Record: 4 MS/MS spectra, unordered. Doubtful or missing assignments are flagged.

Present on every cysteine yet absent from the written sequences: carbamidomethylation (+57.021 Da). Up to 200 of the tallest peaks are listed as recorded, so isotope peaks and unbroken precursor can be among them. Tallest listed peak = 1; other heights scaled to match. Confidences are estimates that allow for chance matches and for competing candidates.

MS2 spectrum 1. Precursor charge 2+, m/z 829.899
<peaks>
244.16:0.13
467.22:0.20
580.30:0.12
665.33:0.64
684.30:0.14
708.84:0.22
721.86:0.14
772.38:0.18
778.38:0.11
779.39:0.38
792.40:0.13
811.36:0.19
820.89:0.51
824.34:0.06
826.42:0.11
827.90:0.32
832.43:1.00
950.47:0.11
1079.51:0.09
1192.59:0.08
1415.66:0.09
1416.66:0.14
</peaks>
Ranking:
* DTLHLEGK[Succinyl]ELEFK - 0.40
* DTLHLEGKELEFK[Succinyl] - 0.15
* other - 0.45
Localization is not certain.
Precursor neutral mass: 1657.783 Da
Assigned peaks, assuming the first: 467.22 (b4), 580.30 (b5), 665.33 (y5), 721.86 (y11++), 772.38 (y12++), 820.89 (prec-H2O++), 950.47 (y7), 1079.51 (y8), 1192.59 (y9)

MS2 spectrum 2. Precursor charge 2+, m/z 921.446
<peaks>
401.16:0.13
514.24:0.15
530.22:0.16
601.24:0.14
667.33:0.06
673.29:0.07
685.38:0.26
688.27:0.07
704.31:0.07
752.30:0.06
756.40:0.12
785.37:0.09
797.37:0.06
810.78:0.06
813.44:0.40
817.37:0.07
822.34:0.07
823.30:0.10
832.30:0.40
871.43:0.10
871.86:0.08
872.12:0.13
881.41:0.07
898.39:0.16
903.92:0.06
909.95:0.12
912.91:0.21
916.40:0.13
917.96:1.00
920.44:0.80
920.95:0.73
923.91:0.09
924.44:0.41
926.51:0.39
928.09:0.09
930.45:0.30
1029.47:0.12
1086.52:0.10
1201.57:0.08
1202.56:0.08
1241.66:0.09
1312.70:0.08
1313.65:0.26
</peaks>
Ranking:
* EAEEAASK[Succinyl]IGAGPWVVK - 0.40
* other - 0.60
Precursor neutral mass: 1840.877 Da
Assigned peaks: 514.24 (y4-NH3), 530.22 (b5), 601.24 (b6), 667.33 (y6-H2O), 685.38 (y6), 688.27 (b7), 756.40 (y7), 813.44 (y8), 898.39 (b8-H2O), 916.40 (b8), 926.51 (y9), 1029.47 (b9), 1086.52 (b10), 1241.66 (y11), 1312.70 (y12)

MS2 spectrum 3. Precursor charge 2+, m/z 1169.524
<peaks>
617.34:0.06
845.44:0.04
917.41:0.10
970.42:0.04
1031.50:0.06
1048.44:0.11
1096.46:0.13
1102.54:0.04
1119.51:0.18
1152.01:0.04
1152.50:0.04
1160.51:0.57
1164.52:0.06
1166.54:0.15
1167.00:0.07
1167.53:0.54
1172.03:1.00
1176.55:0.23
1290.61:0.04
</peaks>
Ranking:
* IGDISTSNEMSTADAK[Succinyl]EDLIK - 0.40
* other - 0.60
Precursor neutral mass: 2337.033 Da
Assigned peaks: 617.34 (y5), 845.44 (y6), 917.41 (b9), 970.42 (y17++), 1048.44 (b10), 1096.46 (b20++), 1102.54 (y9), 1160.51 (prec-H2O++)

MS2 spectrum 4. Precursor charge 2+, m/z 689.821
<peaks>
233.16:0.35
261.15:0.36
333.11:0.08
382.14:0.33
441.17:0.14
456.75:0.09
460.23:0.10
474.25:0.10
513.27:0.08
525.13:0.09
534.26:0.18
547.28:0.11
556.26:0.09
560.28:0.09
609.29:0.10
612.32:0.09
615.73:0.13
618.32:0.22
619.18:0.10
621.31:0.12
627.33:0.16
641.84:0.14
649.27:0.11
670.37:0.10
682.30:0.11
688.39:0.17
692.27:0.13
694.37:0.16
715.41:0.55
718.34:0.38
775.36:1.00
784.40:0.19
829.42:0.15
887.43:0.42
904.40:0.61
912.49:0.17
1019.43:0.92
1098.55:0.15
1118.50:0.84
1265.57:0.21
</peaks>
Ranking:
* IFVDEGPSMK[Succinyl]R - 0.90
Formula: C60H95N15O20S
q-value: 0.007
Precursor neutral mass: 1377.627 Da
Order not shown by the fragments: M9-R11
Assigned peaks: 233.16 (a2), 261.15 (b2), 534.26 (y3), 621.31 (y4), 718.34 (y5), 775.36 (y6), 904.40 (y7), 1019.43 (y8), 1118.50 (y9), 1265.57 (y10)

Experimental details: The twelve runs share the code Eco41 and fall into three coded groups (A, C, D), four runs each. Digest: trypsin. The fragment scans are low resolution (about ±0.5 m/z).